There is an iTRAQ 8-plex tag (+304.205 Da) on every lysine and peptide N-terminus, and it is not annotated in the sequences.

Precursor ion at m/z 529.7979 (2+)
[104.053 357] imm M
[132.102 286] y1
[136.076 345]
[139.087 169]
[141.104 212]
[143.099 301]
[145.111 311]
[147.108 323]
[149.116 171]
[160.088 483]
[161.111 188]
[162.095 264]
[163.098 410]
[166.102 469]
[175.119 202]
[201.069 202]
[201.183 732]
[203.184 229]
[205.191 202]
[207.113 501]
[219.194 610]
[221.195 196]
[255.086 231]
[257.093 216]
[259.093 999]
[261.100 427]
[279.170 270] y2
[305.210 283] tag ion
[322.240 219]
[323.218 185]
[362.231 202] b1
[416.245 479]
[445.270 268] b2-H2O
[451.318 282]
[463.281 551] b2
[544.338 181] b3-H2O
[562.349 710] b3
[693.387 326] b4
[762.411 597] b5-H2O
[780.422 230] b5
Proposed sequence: GTVMSFL 99%
Elemental formula: C41[13C]7H79N10[15N]O13S
Monoisotopic mass: 1057.5785 Da
Error: +2.6 ppm
Share of listed intensity explained: 31%
Source protein: D-dopachrome decarboxylase (A0A3Q1FPP7)
Position in protein: 148-154
Taxon: Acanthochromis polyacanthus
Residues whose order the peaks leave open: none

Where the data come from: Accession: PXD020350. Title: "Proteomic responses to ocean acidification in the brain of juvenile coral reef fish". This one is from Acanthochromis polyacanthus. The sample: material: whole brain; time: juvenile, 5 weeks old; extract: protein, tryptic peptides, SCX fractionated; mixed channels: control and elevated CO2 (short-term, long-term, inter-generational) for sensitive and tolerant parental phenotypes. Cleaved with trypsin. Instrument of acquisition: Q Exactive HF.